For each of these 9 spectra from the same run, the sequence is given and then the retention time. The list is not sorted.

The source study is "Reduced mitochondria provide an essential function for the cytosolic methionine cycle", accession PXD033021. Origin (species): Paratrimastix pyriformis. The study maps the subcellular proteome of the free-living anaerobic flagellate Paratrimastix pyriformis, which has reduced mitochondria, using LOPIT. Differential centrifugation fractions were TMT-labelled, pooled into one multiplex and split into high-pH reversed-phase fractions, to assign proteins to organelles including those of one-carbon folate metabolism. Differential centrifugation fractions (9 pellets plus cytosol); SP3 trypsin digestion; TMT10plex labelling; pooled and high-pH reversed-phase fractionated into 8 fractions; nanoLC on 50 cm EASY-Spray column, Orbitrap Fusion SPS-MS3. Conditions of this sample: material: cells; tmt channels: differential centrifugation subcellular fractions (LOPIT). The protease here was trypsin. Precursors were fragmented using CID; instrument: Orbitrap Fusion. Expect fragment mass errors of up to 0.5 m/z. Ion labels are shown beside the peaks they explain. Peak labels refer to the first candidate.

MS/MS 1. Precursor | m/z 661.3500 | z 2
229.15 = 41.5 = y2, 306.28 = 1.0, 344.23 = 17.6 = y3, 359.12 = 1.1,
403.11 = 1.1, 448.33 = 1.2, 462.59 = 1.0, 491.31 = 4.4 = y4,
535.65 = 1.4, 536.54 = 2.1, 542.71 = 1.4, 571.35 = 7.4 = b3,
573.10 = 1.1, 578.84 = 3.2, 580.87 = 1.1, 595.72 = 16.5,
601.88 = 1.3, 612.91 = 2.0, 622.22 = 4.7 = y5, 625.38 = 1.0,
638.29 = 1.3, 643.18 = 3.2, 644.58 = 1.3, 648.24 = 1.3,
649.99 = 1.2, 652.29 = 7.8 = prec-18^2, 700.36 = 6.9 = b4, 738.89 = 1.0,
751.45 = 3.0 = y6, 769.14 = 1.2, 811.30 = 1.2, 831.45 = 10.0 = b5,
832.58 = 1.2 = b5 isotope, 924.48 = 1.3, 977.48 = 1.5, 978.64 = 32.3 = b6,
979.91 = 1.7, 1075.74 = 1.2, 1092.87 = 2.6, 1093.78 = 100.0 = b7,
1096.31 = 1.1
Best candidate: [TMT6plex]-EVLEMFDPL
Probability: 0.99
RT: 173.6 min

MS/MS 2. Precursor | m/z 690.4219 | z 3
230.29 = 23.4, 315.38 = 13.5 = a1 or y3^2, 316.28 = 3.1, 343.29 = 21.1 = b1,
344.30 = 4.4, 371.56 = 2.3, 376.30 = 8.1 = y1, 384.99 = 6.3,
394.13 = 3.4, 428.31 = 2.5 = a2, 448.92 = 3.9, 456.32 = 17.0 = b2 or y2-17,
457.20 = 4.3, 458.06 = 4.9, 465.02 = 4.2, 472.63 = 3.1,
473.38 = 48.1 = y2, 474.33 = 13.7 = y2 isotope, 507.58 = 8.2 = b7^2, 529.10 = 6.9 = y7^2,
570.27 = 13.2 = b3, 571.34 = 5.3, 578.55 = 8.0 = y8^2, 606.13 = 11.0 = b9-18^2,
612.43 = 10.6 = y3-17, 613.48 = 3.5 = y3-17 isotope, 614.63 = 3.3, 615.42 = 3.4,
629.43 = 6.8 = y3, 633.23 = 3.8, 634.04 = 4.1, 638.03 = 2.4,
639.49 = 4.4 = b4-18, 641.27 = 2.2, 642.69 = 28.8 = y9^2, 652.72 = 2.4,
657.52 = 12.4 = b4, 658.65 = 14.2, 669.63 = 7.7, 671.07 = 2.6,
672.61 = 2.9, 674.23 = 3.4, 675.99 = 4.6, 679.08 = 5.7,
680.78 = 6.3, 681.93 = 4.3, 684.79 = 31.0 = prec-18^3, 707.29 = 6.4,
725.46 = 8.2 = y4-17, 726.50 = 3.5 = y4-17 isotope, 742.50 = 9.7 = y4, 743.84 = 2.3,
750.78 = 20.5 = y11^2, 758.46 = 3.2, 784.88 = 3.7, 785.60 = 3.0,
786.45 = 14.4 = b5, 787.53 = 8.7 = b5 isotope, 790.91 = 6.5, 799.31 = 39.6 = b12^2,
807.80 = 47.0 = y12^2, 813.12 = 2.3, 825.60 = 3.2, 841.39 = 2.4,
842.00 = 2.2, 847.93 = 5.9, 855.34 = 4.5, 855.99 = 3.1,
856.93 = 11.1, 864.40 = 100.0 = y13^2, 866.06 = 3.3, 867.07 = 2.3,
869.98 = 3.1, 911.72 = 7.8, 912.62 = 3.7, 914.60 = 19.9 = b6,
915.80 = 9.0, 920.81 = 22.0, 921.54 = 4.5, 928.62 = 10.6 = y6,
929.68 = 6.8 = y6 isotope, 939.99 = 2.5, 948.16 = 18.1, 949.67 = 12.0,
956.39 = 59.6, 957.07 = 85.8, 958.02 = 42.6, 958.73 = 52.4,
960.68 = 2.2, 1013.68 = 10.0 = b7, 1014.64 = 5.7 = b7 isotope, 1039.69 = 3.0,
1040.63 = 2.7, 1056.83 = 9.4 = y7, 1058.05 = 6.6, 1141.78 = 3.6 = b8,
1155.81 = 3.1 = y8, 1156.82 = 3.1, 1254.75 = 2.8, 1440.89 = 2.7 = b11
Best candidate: [TMT6plex]-IINSEQVQSVLRPK[TMT6plex]
Probability: 0.99
RT: 100.9 min

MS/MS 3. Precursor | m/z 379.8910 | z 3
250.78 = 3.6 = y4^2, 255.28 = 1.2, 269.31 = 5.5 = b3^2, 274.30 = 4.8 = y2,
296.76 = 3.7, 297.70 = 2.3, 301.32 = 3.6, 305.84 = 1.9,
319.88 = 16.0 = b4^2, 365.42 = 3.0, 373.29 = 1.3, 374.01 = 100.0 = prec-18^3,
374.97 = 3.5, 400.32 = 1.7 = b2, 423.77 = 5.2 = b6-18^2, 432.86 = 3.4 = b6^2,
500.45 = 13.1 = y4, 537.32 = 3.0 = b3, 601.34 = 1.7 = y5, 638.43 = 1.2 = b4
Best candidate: [TMT6plex]-VAHTPEVR
Probability: 0.95
RT: 38.6 min

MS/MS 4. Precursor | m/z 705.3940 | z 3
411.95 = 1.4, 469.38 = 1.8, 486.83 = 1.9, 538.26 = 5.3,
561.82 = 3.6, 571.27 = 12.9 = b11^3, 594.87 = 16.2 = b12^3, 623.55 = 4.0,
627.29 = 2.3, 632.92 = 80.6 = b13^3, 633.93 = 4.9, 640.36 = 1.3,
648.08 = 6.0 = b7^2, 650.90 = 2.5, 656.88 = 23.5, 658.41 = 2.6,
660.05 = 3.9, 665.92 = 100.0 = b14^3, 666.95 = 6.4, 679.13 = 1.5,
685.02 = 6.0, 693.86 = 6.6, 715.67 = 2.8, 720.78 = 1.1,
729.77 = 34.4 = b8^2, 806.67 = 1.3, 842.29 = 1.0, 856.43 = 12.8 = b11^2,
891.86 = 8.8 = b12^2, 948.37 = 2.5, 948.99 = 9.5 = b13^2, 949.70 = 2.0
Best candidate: [TMT6plex]-NLHLDDK[TMT6plex]YPGVANVT
Probability: 0.99
RT: 95.7 min

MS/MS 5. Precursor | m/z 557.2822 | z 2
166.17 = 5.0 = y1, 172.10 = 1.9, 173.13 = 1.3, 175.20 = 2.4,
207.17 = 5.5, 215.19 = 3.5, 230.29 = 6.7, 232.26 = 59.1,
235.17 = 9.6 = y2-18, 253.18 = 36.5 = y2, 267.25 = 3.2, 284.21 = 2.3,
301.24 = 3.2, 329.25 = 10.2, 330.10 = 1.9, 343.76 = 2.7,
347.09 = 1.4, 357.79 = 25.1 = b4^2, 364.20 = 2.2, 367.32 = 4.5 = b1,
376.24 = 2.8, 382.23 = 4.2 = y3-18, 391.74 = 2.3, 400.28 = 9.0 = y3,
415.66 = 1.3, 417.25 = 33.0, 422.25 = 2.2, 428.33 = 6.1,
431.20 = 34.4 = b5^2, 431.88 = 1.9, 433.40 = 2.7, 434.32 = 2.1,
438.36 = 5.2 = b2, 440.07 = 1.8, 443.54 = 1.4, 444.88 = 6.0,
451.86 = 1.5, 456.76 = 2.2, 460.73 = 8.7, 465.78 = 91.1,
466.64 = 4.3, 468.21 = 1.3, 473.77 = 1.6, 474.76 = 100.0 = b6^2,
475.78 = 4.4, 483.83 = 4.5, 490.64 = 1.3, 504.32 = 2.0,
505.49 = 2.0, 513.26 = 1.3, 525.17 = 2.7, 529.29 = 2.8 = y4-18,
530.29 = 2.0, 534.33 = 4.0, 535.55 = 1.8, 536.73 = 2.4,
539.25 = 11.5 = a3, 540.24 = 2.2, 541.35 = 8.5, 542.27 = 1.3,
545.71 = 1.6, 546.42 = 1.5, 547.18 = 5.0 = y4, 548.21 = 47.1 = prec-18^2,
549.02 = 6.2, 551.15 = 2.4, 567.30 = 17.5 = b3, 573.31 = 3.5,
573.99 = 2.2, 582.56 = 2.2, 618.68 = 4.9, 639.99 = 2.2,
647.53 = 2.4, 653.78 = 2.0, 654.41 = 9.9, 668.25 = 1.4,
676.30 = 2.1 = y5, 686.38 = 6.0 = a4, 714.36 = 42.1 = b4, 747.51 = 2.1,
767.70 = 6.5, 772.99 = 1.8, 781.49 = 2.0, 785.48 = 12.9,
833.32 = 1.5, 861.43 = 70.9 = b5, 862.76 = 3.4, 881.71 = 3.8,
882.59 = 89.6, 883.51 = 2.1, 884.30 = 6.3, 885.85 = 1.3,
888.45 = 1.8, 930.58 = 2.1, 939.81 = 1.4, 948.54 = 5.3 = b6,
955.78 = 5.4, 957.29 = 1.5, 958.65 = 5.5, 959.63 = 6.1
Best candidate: [TMT6plex]-HAEFFSF
Probability: 0.99
RT: 108.9 min

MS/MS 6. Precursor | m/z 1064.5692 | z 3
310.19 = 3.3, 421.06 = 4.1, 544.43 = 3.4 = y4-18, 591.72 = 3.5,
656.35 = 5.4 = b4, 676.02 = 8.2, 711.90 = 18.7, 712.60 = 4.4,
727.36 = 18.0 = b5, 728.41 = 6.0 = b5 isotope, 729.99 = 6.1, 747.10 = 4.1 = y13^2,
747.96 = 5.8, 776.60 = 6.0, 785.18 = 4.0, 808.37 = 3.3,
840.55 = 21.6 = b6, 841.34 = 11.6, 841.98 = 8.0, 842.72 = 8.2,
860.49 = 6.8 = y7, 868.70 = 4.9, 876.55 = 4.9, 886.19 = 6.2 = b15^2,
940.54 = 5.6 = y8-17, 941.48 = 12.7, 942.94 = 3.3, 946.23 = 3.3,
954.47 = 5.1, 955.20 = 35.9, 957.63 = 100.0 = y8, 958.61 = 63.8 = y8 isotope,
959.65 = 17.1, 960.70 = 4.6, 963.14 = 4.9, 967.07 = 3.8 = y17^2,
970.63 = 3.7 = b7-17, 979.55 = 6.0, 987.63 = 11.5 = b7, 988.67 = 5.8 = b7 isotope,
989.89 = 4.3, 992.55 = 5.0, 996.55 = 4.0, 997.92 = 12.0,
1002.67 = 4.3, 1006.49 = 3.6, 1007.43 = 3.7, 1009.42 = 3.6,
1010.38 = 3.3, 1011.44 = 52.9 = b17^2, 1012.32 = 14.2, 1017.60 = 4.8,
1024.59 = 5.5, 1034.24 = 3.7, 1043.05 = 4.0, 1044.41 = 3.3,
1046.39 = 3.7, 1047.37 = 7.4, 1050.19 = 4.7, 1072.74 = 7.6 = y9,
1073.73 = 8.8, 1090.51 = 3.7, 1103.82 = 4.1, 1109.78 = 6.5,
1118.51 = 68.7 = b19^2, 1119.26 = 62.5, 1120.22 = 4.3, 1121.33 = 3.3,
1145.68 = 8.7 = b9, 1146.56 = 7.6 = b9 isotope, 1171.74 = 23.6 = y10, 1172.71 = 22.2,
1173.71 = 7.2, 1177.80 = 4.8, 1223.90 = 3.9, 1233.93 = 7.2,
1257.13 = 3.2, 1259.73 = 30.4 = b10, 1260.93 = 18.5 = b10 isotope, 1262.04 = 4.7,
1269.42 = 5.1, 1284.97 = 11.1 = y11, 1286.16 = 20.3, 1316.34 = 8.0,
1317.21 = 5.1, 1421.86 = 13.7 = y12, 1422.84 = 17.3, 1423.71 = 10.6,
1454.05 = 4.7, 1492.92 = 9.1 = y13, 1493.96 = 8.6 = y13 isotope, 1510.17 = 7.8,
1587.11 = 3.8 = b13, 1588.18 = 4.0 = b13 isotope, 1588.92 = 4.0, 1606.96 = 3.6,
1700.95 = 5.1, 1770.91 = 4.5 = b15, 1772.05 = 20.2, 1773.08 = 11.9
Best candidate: [TMT6plex]-GQQLAIFGTNPTEIAHLVDPLANQVC[Carbamidomethyl]R
Probability: 0.99
RT: 153.0 min

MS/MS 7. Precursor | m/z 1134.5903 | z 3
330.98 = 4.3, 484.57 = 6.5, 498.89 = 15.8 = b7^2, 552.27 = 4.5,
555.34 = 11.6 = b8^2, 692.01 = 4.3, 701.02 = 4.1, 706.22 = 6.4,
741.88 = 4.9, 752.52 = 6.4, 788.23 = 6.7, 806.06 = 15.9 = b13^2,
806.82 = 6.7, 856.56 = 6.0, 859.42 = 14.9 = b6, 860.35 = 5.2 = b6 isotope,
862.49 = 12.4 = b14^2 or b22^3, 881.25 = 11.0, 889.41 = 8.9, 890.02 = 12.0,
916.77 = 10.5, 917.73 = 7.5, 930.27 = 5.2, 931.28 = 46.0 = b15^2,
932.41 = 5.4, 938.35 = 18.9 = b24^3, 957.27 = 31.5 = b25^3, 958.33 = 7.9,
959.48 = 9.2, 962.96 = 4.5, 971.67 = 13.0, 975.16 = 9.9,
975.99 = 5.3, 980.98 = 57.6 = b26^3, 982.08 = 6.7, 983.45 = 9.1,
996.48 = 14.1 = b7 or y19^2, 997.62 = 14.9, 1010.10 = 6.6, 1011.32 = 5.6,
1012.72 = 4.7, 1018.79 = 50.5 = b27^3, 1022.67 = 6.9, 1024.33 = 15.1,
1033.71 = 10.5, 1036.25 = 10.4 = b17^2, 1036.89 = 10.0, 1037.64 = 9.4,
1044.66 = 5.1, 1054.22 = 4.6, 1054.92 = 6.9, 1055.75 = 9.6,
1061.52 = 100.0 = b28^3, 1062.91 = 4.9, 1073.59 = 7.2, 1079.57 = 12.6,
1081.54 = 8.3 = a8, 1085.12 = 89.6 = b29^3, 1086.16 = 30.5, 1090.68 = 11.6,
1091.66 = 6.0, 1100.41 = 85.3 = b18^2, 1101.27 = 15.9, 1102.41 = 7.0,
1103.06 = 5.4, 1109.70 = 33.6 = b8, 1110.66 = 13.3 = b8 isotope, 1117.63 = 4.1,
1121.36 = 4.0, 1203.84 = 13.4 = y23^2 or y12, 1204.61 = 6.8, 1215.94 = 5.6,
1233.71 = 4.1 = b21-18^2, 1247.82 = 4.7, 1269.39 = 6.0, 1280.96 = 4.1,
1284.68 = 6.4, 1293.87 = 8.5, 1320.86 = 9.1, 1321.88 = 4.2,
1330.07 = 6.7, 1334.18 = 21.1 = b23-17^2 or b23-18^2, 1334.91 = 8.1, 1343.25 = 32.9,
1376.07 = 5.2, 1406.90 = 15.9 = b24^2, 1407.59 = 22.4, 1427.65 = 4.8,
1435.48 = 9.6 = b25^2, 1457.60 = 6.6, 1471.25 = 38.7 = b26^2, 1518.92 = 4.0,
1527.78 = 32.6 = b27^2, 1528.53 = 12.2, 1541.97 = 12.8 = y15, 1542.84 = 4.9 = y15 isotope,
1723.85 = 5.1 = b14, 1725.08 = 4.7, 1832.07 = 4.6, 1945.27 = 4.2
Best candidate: [TMT6plex]-INEAMAHLPGFAEIHPLQPTSTVQGALQAM
Probability: 0.99
RT: 149.9 min

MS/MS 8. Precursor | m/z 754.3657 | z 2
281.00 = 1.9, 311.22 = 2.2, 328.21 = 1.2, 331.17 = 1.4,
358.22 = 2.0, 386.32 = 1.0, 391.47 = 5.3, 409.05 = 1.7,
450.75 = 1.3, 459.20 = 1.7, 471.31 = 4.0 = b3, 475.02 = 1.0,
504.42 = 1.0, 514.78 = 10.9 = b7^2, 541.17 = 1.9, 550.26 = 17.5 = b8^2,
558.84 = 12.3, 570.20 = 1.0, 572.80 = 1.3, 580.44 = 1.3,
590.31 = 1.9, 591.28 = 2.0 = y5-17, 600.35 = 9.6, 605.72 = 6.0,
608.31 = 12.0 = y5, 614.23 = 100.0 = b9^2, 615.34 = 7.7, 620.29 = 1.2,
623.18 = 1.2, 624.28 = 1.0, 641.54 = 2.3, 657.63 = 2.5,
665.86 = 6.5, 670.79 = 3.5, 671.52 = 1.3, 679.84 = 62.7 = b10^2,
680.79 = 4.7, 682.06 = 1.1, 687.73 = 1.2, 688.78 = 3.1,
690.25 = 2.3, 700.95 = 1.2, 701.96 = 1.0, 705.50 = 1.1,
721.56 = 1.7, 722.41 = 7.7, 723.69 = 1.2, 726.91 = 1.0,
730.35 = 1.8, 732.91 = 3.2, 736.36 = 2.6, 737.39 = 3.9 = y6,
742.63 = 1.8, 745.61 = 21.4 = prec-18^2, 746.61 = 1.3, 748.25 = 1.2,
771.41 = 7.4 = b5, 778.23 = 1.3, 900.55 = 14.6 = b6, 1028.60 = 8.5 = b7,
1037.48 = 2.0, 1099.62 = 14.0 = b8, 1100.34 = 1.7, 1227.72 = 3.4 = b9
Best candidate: [TMT6plex]-GALHYEQAQMM
Probability: 0.99
RT: 80.3 min

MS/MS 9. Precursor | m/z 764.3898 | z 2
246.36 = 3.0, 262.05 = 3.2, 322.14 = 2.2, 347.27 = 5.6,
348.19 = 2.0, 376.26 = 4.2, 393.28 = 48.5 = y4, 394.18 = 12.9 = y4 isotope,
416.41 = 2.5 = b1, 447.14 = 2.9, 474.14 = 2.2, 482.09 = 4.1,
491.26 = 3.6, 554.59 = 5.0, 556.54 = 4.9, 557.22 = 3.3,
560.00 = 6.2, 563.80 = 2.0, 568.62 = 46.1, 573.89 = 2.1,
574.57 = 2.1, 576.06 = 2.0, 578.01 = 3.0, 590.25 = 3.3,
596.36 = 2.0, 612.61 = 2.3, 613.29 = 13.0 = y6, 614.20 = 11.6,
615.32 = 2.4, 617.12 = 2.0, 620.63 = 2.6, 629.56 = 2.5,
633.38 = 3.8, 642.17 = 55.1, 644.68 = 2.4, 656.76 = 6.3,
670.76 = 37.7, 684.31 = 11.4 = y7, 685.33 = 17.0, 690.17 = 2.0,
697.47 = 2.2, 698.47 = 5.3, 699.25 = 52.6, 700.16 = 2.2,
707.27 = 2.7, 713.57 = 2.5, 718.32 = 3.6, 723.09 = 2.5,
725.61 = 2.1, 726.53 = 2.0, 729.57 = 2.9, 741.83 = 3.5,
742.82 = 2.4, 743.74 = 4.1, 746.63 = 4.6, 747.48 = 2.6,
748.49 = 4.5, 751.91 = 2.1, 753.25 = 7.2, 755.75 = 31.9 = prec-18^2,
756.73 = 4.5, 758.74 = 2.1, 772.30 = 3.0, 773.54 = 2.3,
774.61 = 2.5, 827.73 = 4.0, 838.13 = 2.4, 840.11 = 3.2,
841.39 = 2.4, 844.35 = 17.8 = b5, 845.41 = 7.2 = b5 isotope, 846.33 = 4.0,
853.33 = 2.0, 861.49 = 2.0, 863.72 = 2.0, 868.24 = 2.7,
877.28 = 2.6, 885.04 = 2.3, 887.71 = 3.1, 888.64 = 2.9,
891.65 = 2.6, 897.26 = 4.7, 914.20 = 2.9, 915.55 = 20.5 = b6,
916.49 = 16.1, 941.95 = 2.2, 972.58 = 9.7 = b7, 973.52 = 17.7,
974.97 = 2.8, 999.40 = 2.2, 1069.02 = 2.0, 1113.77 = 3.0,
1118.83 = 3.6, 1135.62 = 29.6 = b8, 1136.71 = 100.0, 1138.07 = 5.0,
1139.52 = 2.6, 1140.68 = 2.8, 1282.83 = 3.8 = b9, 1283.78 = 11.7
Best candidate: [TMT6plex]-WIDEAAGYFGGL
Probability: 0.99
RT: 172.2 min